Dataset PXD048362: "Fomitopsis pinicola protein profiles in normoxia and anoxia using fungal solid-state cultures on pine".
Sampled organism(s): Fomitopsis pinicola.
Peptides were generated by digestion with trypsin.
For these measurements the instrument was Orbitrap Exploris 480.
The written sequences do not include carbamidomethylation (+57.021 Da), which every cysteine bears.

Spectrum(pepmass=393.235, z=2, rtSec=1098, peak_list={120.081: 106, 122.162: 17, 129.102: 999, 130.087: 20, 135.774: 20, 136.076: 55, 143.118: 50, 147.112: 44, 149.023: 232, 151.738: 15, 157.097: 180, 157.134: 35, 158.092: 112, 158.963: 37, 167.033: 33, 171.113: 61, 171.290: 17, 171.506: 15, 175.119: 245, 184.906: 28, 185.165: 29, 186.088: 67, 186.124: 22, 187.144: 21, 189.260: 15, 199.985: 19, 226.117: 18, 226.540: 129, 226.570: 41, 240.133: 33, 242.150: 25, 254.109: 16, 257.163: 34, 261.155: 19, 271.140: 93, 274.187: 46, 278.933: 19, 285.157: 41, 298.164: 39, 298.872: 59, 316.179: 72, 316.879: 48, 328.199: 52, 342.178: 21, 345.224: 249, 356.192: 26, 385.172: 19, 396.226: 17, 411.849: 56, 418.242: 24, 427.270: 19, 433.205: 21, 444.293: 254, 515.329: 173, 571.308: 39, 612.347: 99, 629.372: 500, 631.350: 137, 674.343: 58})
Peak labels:
* 129.102 = a2
* 143.118 = int AV-CO
* 157.097 = b2
* 158.092 = y1-NH3
* 171.113 = int AV
* 175.119 = y1
* 186.088 = int NA
* 242.150 = int AVA
* 257.163 = y2-NH3
* 271.140 = b3
* 274.187 = y2
* 285.157 = int VNA
* 328.199 = y3-NH3
* 342.178 = b4
* 345.224 = y3
* 356.192 = int NAVA
* 427.270 = y4-NH3
* 444.293 = y4
* 515.329 = y5
* 612.347 = y6-NH3
* 629.372 = y6
Hits:
- GVNAVAVR (very strong, 99%)
Modified residues: none
Formula: C33H60N12O10
Monoisotopic mass: 784.4555 Da
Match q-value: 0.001
Measured neutral mass: 784.455 Da
Order taken from the database: G1-V2